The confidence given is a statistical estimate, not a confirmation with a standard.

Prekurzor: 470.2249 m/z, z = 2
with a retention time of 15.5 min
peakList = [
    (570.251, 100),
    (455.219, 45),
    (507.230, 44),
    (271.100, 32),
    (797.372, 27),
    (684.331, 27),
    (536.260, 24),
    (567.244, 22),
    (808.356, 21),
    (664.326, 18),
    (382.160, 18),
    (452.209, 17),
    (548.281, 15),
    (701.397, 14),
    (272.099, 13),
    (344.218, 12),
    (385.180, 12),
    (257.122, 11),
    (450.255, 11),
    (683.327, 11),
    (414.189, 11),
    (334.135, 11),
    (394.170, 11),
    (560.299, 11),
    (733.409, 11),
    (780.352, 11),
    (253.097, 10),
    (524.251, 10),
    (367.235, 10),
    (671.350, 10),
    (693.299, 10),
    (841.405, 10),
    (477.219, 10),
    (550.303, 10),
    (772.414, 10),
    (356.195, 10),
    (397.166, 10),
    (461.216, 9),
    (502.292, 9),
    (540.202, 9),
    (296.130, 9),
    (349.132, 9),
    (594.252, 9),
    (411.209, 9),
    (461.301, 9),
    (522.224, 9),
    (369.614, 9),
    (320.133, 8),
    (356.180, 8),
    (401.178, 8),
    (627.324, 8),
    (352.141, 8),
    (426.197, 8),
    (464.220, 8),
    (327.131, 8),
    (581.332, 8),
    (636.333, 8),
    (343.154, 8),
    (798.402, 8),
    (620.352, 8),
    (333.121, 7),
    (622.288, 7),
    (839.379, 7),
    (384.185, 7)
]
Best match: AANLDAIHD (confident)
Elemental formula: C39H62N12O15 | Backbone bonds with an ion: 6 of 8 | Order taken from the database: H8-D9
Identified fragments:
271.10 → y(2) +HD
384.19 → y(3) +I
455.22 → y(4) +A
570.25 → y(5) +D
683.33 → y(6) +L
797.37 → y(7) +N
257.12 → b(3) +AAN
253.10 → y(2)-H2O
780.35 → y(7)-NH3
426.20 → y(8)-NH3^2+
461.22 → precursor-H2O^2+

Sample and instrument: The protease used was trypsin.